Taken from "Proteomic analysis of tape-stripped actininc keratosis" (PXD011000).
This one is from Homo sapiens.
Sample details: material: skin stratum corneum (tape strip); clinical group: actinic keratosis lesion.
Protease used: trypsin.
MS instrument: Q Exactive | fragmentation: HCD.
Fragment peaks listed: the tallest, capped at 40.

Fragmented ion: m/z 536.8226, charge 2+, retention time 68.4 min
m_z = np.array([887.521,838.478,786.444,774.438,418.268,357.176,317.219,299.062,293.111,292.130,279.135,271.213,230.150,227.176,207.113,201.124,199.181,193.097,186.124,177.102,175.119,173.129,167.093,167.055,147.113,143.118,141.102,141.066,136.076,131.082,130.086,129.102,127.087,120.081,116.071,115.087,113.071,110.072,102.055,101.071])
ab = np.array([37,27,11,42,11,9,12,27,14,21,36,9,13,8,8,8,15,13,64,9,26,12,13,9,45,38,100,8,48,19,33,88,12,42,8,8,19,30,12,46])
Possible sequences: {"(cam)-KINELTGIK": 0.80, "K(cam)INELTGIK": 0.10}
Protein match: 26S proteasome regulatory subunit 7 (PSMC2, P35998)
Protein positions: 58-66
Taxon: Homo sapiens
Observed mass: 1071.631 Da
Interpreted peaks, taking the likeliest candidate: imm(E) 102.055, y1-H2O 129.102, y1-NH3 130.086, y1 147.113, b1 186.124, y4-NH3²⁺ 201.124, a2 271.213, y3 317.219, internal INE 357.176, y4 418.268, y7 774.438, y8 887.521